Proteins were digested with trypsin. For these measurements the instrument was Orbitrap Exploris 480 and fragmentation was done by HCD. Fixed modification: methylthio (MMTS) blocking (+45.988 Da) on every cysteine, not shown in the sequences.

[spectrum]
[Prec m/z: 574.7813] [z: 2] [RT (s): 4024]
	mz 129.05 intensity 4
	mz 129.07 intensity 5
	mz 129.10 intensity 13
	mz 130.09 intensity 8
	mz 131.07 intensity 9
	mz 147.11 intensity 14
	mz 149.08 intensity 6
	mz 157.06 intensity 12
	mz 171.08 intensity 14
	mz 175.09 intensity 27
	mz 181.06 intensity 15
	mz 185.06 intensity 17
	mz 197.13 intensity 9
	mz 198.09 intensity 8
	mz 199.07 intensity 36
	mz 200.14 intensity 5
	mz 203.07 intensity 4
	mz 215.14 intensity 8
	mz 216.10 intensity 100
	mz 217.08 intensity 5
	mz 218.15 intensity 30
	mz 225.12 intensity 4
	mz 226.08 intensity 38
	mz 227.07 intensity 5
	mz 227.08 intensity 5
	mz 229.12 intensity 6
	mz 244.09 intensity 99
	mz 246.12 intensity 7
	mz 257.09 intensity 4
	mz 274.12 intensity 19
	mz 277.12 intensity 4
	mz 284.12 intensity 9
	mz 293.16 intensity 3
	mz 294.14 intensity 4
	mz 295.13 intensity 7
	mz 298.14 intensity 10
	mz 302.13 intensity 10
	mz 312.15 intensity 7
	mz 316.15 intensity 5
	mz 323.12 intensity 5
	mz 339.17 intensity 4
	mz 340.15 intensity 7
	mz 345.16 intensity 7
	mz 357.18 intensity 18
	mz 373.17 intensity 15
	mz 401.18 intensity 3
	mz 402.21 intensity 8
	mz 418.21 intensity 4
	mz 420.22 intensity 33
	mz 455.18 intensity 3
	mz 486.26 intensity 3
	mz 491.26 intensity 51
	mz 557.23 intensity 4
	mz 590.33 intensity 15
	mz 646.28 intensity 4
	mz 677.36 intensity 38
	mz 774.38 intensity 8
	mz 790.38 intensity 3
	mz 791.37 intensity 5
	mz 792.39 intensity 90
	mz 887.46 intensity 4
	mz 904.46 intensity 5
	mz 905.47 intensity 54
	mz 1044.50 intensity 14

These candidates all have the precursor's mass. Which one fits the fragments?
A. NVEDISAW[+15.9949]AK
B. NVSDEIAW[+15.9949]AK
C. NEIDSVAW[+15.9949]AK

The answer is C. Match counts for b and y ions: 4 for A, 4 for B and 10 for C.

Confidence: fairly confident, 90%
Ions assigned:
147.11 → y1
218.15 → y2
420.22 → y3
491.26 → y4
590.33 → y5
677.36 → y6
792.39 → y7
905.47 → y8
244.09 → b2
357.18 → b3
129.10 → y1-H2O
130.09 → y1-NH3
200.14 → y2-H2O
402.21 → y3-H2O
774.38 → y7-H2O
887.46 → y8-H2O
226.08 → b2-H2O
227.07 → b2-NH3
339.17 → b3-H2O
340.15 → b3-NH3
455.18 → b4-NH3
216.10 → a2
185.06 → int(DS-H2O)
203.07 → int(DS)
229.12 → int(ID)
246.12 → int(AW[+15.9949]-CO)
274.12 → int(AW[+15.9949])
284.12 → int(DSV-H2O)
298.14 → int(IDS-H2O)
302.13 → int(DSV)
316.15 → int(IDS)
345.16 → int(AW[+15.9949]A)
373.17 → int(DSVA)